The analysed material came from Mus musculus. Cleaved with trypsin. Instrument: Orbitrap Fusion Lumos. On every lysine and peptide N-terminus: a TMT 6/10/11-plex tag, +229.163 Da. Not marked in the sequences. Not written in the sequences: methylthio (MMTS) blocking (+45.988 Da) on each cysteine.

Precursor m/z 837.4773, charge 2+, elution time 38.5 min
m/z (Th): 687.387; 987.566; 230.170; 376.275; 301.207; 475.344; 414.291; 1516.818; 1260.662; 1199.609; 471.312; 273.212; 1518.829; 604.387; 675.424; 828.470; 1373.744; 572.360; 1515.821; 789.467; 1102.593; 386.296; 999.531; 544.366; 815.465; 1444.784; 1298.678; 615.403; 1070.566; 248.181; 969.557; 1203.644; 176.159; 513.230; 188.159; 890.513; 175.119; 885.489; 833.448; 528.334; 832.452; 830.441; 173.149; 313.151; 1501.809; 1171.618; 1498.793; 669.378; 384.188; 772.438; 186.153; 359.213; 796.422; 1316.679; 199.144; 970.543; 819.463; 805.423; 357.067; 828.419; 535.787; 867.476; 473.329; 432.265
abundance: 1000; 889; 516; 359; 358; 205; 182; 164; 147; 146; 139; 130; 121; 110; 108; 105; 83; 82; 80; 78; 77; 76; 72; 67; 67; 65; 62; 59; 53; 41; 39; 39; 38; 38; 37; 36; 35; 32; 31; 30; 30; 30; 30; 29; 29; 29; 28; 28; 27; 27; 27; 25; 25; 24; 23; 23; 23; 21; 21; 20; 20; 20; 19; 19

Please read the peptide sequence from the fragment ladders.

The 2+ precursor ion, m/z 837.4773, has neutral mass 1672.940 Da.

Beginning at water plus a proton (19.018), read the y ions from the C-terminus:
y1 376.275: +357.257 = K(+229.16)
y2 475.344: +99.069 = V
y3 604.387: +129.043 = E
y4 675.424: +71.037 = A
y5 789.467: +114.043 = N
y6 890.513: +101.046 = T
y7 987.566: +97.053 = P
y8 1102.593: +115.027 = maybe D
y9 1203.644: +101.051 = T
y10 1260.662: +57.018 = G
y11 1373.744: +113.082 = L/I
Beyond the last y ion, up to the whole peptide (MH+): 300.20 = A with the terminal +229.16

b series, reading in from the N-terminus, initial value a proton (1.007):
b1 301.207: +300.200 = A with the terminal +229.16
b2 414.291: +113.084 = L/I
b3 471.312: +57.021 = G
b4 572.360: +101.048 = T
b5 687.387: +115.027 = maybe D
b7 885.489: +198.102 = perhaps P + T (order unknown)
b8 999.531: +114.042 = N
b9 1070.566: +71.035 = A
b10 1199.609: +129.043 = E
b11 1298.678: +99.069 = V
Last b ion to MH+ minus water: 357.26 = K(+229.16)

So far the sequence reads ALGT<115.027>PTNAEVK, with masses in place of the unread parts. Mass does not tell L from I, so L stands for either.

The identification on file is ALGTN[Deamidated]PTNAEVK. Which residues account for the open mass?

Gap 115.027 -> N[Deamidated] (115.027)
Whole peptide: calculated 1672.940 Da, measured 1672.940.

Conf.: near certain, 99%
Assignments: 230.170: tag ion; 273.212: a(1); 301.207: b(1); 313.151: int. PTN; 376.275: y(1); 384.188: int. PTNA; 386.296: a(2); 414.291: b(2); 471.312: b(3); 475.344: y(2); 513.230: int. PTNAE; 544.366: a(4); 572.360: b(4); 604.387: y(3); 669.378: b(5)-H2O; 675.424: y(4); 687.387: b(5); 772.438: y(5)-NH3; 789.467: y(5); 828.470: precursor-H2O^2; 867.476: b(7)-H2O; 885.489: b(7); 890.513: y(6); 969.557: y(7)-H2O; 970.543: y(7)-NH3; 987.566: y(7); 999.531: b(8); 1070.566: b(9); 1102.593: y(8); 1171.618: a(10); 1199.609: b(10); 1203.644: y(9); 1260.662: y(10); 1298.678: b(11); 1373.744: y(11)